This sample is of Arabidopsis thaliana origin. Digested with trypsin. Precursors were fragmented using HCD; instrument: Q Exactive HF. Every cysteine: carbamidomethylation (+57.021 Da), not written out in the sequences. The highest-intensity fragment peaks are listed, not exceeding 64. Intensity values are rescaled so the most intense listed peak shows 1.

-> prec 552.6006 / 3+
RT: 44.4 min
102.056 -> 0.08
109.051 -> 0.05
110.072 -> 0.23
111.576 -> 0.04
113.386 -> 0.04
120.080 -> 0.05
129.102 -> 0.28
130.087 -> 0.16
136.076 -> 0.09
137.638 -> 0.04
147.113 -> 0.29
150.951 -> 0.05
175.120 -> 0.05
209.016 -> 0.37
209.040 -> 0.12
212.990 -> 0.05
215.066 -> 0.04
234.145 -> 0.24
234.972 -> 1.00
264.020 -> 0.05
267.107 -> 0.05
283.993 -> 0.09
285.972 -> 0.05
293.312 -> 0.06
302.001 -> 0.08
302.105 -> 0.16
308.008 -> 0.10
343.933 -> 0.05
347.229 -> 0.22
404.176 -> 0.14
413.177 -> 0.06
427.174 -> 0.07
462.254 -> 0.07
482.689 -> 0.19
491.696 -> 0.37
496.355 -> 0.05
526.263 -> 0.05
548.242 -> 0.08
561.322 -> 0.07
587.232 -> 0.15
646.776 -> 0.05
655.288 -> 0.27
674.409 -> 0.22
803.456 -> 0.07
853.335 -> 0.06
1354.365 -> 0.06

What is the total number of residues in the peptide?
14 residues.

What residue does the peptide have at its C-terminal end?
Lysine (K)

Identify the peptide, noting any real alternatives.
EEGRDEHEIVDLSK
ID confidence: 99%

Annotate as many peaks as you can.
a1: 102.056
imm(H): 110.072
y1-H2O: 129.102
y1-NH3: 130.087
y1: 147.113
y2: 234.145
int. EH: 267.107
y3: 347.229
b7++: 427.174
y4: 462.254
b8-H2O++: 482.689
b8++: 491.696
b9++: 548.242
y5: 561.322
b5: 587.232
b11-NH3++: 646.776
b11++: 655.288
y6: 674.409
y7: 803.456
b7: 853.335

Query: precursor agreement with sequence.
A theoretical m/z of 552.6006 puts the error at +0.1 ppm.